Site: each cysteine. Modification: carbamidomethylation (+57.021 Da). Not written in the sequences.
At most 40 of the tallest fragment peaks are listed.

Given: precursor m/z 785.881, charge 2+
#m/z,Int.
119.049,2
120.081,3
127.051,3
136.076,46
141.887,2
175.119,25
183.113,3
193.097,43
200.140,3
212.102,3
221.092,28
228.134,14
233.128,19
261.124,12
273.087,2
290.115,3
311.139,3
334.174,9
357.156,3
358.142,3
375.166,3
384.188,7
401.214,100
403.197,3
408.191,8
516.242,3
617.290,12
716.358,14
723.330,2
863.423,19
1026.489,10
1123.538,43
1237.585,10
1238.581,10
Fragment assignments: 175.12 (y1 +R), 401.21 (y3 +PE), 516.24 (y4 +D), 617.29 (y5 +T), 716.36 (y6 +V), 863.42 (y7 +F), 1026.49 (y8 +Y), 1123.54 (y9 +P), 1237.59 (y10 +N), 221.09 (b2 +GY), 334.17 (b3 +I), 384.19 (y3-NH3), 193.10 (a2), 200.14 (internal IN-CO), 212.10 (internal NP), 228.13 (internal IN), 233.13 (internal PY-CO), 261.12 (internal PY), 311.14 (internal YF), 375.17 (internal NPY), 408.19 (internal PYF), 723.33 (internal PYFVTD), 120.08 (imm F), 136.08 (imm Y), 1238.58 (y10 isotope)
Hits:
* GYINPYFVTDPER - 50%
* GYLNPYFVTDPER - 50%
Leucine and isoleucine cannot be told apart here.
Measured neutral mass: 1569.747 Da

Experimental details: Derived from Microbacterium sp. LEw-1055. Sample conditions: strain: Viu22. Peptides were produced with trypsin as the protease. Measured on Q Exactive HF.